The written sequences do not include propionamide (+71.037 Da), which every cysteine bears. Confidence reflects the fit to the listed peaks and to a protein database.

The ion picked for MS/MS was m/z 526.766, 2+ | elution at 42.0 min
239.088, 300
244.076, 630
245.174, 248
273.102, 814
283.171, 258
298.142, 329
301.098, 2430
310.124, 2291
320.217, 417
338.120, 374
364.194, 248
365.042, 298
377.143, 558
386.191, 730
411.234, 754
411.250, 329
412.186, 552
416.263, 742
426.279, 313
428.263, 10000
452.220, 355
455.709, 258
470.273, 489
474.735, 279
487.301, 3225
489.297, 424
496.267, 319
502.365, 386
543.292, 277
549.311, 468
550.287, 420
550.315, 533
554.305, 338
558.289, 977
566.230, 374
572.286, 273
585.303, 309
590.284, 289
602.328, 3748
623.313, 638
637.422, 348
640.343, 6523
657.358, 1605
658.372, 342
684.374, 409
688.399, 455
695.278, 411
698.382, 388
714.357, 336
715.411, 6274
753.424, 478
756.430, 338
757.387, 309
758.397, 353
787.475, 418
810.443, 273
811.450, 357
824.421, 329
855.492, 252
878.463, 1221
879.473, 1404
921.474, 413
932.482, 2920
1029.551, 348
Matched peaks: 416.263 (y4), 487.301 (y5), 602.328 (y6), 715.411 (y7), 338.120 (b2), 566.230 (b4), 470.273 (y5-NH3), 585.303 (y6-NH3), 698.382 (y7-NH3), 310.124 (a2)
Likeliest peptide: CYLDAGLAR - very strong, 99%
Chemical formula: C45H73N13O14S | Explained intensity: 29% | Organism: Homo sapiens | Neutral mass: 1051.517 Da | Termini: one end was not made by the enzyme | Residues whose order the peaks leave open: C1-Y2, G6-R9

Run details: Origin (species): Homo sapiens. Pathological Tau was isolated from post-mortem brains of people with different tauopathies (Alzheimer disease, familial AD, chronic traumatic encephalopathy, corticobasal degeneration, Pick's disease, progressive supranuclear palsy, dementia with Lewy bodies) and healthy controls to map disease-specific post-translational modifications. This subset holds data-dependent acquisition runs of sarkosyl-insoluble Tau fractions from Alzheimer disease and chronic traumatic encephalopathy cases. Experimental condition: material: cerebral cortex; clinical group: Alzheimer disease; extract: sarkosyl-insoluble fraction. Digestion: trypsin. Mass spectrometer used: timsTOF Pro.